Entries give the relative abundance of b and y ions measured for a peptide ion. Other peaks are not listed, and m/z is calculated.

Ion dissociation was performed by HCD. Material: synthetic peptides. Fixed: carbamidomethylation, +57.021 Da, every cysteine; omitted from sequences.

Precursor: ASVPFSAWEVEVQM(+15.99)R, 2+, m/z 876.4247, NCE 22
peak 322.154 10 "y2+"
peak 450.213 40 "y3+"
peak 549.281 30 "y4+"
peak 660.335 20 "b7+"
peak 678.324 60 "y5+"
peak 747.856 1000 "y12++"
peak 777.392 50 "y6+"
peak 797.390 80 "y13++"
peak 846.414 10 "b8+"
peak 906.435 70 "y7+"
peak 975.457 20 "b9+"
peak 1092.514 110 "y8+"
peak 1163.551 40 "y9+"
peak 1250.583 50 "y10+"
peak 1397.652 10 "y11+"
peak 1430.695 10 "b13+"
peak 1494.705 80 "y12+"

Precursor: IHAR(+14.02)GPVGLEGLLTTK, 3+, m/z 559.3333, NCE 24
peak 147.113 30 "y1+"
peak 248.160 40 "y2+"
peak 251.150 210 "b2+"
peak 322.187 10 "b3+"
peak 323.693 20 "b6++"
peak 349.208 70 "y3+"
peak 373.227 290 "b7++"
peak 401.738 140 "b8++"
peak 437.766 30 "y8++"
peak 458.280 330 "b9++"
peak 462.292 50 "y4+"
peak 466.277 10 "y9++"
peak 522.801 270 "b10++"
peak 551.312 80 "b11++"
peak 575.376 10 "y5+"
peak 607.854 100 "b12++"
peak 632.398 250 "y6+"
peak 664.396 70 "b13++"
peak 677.906 50 "y13++"
peak 713.425 1000 "y14++"
peak 714.920 30 "b14++"
peak 745.447 50 "b7+"
peak 761.440 250 "y7+"
peak 781.954 110 "y15++"
peak 802.468 60 "b8+"
peak 874.524 30 "y8+"
peak 915.552 30 "b9+"
peak 931.546 180 "y9+"

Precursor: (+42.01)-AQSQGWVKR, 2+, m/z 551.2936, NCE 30
peak 175.119 330 "y1+"
peak 242.114 610 "b2+"
peak 303.214 230 "y2+"
peak 323.195 20 "y5++"
peak 329.146 180 "b3+"
peak 387.224 60 "y6++"
peak 402.282 250 "y3+"
peak 430.741 350 "y7++"
peak 457.204 40 "b4+"
peak 494.770 320 "y8++"
peak 514.226 220 "b5+"
peak 588.362 160 "y4+"
peak 645.383 980 "y5+"
peak 700.305 60 "b6+"
peak 773.442 400 "y6+"
peak 799.373 20 "b7+"
peak 860.474 1000 "y7+"
peak 988.532 60 "y8+"

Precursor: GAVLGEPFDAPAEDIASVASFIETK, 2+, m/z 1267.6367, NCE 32
peak 129.066 20 "b2+"
peak 147.113 90 "y1+"
peak 228.134 960 "b3+"
peak 248.160 340 "y2+"
peak 341.218 160 "b4+"
peak 377.203 290 "y3+"
peak 398.240 160 "b5+"
peak 490.287 320 "y4+"
peak 527.282 340 "b6+"
peak 624.335 60 "b7+"
peak 637.356 240 "y5+"
peak 724.388 470 "y6+"
peak 771.404 100 "b8+"
peak 789.406 120 "y15++"
peak 795.425 740 "y7+"
peak 824.925 40 "y16++"
peak 882.439 20 "y17++"
peak 886.430 50 "b9+"
peak 894.493 210 "y8+"
peak 957.468 180 "b10+"
peak 981.525 440 "y9+"
peak 1004.499 290 "y19++"
peak 1052.562 420 "y10+"
peak 1097.531 40 "y21++"
peak 1125.557 20 "b12+"
peak 1165.646 250 "y11+"
peak 1203.607 20 "y23++"
peak 1280.673 170 "y12+"
peak 1409.716 150 "y13+"
peak 1480.753 90 "y14+"
peak 1482.711 20 "b15+"
peak 1577.806 1000 "y15+"
peak 1648.843 250 "y16+"
peak 1763.870 130 "y17+"
peak 1910.938 30 "y18+"